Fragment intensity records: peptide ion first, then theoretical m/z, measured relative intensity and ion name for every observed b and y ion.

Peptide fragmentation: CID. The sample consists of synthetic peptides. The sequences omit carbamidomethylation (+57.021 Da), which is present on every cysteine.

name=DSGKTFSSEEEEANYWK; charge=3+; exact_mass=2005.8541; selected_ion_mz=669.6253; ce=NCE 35
203.066;15 b2
245.119;53 b5++
260.088;59 b3
305.653;14 y4++
333.192;297 y2
341.171;132 y5++
362.169;34 b7++
388.183;172 b4
405.685;62 b8++
405.693;62 y6++
470.206;351 b9++
470.214;351 y7++
489.230;89 b5
496.255;340 y3
534.728;490 b10++
534.735;490 y8++
599.249;639 b11++
599.257;639 y9++
610.298;569 y4
642.773;483 y10++
681.336;662 y5
686.289;88 y11++
699.289;929 b13++
723.331;273 b7
756.310;402 b14++
810.347;953 y13++
810.363;953 b8
810.378;953 y6
837.842;999 b15++
874.394;165 y14++
930.882;692 b16++
939.405;846 b9
939.421;846 y7
946.421;20 y16++
1068.448;273 b10
1068.463;273 y8
1197.491;55 b11
1197.506;55 y9
1284.538;3 y10
1326.533;7 b12
1371.570;5 y11
1397.570;7 b13
1511.613;4 b14
$$$$

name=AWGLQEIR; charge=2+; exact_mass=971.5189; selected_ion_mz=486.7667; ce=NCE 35
175.119;30 y1
258.124;328 b2
273.156;3 y4++
288.203;159 y2
315.145;76 b3
329.698;1 y5++
358.208;8 y6++
417.246;76 y3
428.229;74 b4
451.248;132 y7++
545.304;220 y4
556.288;31 b5
658.388;72 y5
685.330;216 b6
715.410;999 y6
798.414;47 b7
901.489;2 y7
$$$$

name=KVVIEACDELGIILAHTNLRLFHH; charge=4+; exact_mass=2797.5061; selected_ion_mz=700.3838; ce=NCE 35
228.171;27 b2
237.135;1 y5+++
277.148;11 y4++
285.186;59 b5++
293.136;8 y2
312.844;11 y7+++
327.239;39 b3
346.526;7 y8+++
355.198;15 y5++
392.212;15 y9+++
415.892;31 y10+++
440.204;93 y3
440.323;93 b4
453.586;28 y11+++
458.234;29 b8++
468.762;35 y7++
491.281;117 y12+++
519.286;99 y8++
522.755;56 b9++
528.976;60 y13+++
547.983;116 y14+++
553.288;40 y4
569.366;107 b5
579.297;48 b10++
585.677;94 y15+++
587.815;190 y9++
587.990;190 b16+++
607.808;96 b11++
623.334;477 y10++
640.403;113 b6
659.687;59 b18+++
664.350;133 b12++
667.034;97 y17+++
679.876;443 y11++
709.389;19 y5
720.377;87 y18+++
720.892;87 b13++
736.418;757 y12++
744.057;172 y19+++
777.434;45 b14++
787.071;194 y20+++
787.110;194 b21+++
792.960;229 y13++
800.433;100 b7
812.953;114 b15++
821.470;999 y14++
822.473;346 y6
824.765;52 y21+++
836.133;96 b22+++
857.788;153 y22+++
878.012;244 y15++
881.820;485 b23+++
890.811;308 y23+++
915.460;121 b8
936.516;70 y7
942.534;66 y16++
1000.047;110 y17++
1037.564;21 y8
1044.503;179 b9
1045.569;88 b19++
1080.063;109 y18++
1115.581;150 y19++
1123.620;14 b20++
1157.587;53 b10
1174.623;18 y9
1180.102;131 y20++
1180.162;131 b21++
1214.609;118 b11
1236.644;38 y21++
1245.660;28 y10
1253.696;16 b22++
1327.693;67 b12
1335.713;3 y23++
1358.744;1 y11
1440.777;8 b13
1553.861;2 b14
1624.898;2 b15
$$$$

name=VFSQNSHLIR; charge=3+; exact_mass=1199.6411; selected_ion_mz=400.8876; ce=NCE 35
175.119;7 y1
201.147;1 y3++
247.144;117 b2
269.677;2 y4++
288.203;3 y2
313.193;8 y5++
334.176;5 b3
370.214;8 y6++
401.287;2 y3
434.243;12 y7++
462.235;1 b4
477.759;999 y8++
513.772;1 b9++
538.346;2 y4
551.294;151 y9++
576.278;1 b5
625.378;1 y5
663.310;1 b6
739.421;3 y6
867.480;1 y7
913.453;1 b8
$$$$

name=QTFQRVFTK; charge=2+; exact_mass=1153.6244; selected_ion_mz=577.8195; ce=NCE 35
230.114;348 b2
248.160;625 y2
325.703;14 y5++
331.174;16 b5++
377.182;168 b3
380.709;44 b6++
389.732;61 y6++
395.229;576 y3
454.243;93 b7++
463.266;269 y7++
494.297;254 y4
504.767;999 b8++
505.241;281 b4
513.790;465 y8++
650.398;385 y5
661.342;184 b5
760.410;451 b6
778.457;342 y6
907.478;930 b7
925.525;761 y7
1008.526;634 b8
1026.573;230 y8
$$$$

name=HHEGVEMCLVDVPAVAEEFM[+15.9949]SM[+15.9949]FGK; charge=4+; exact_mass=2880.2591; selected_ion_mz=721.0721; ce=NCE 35
204.134;5 y2
230.438;4 b6+++
231.098;20 b4++
274.118;8 b7+++
275.125;21 b2
280.632;25 b5++
293.139;7 y5++
327.462;7 b8+++
345.154;40 b6++
351.203;95 y3
365.157;11 b9+++
398.179;33 b10+++
404.168;13 b3
436.522;22 b11+++
440.191;56 y7++
461.189;55 b4
469.545;37 b12+++
490.689;113 b8++
498.238;53 y4
501.895;101 b13+++
525.575;51 b14+++
547.231;260 b9++
558.597;61 b15+++
560.258;69 b5
569.233;64 y9++
582.276;115 b16+++
585.270;160 y5
596.766;238 b10++
604.752;101 y10++
625.291;85 b17+++
654.279;315 b11++
654.286;315 y11++
668.305;125 b18+++
689.300;191 b6
689.805;191 y12++
703.813;999 b12++
732.305;91 y6
738.331;178 y13++
752.340;46 b13++
766.339;58 b20+++
787.858;133 b14++
787.865;133 y14++
795.350;42 b21+++
820.341;25 b7
837.392;374 b15++
844.362;111 b22+++
845.379;142 y15++
872.911;186 b16++
879.374;258 y7
893.385;92 b23+++
894.913;257 y16++
912.392;30 b24+++
915.407;48 y24+++
937.432;120 b17++
951.455;106 y17++
1001.953;264 b18++
1008.417;108 y8
1031.470;36 y18++
1075.488;39 b19++
1093.455;41 b9
1137.459;44 y9
1161.512;14 y20++
1192.521;11 b21++
1192.524;11 b10
1208.496;18 y10
1266.039;11 b22++
1307.551;3 b11
1307.565;3 y11
1339.573;5 b23++
1372.607;8 y24++
1406.619;19 b12
1475.655;4 y13
$$$$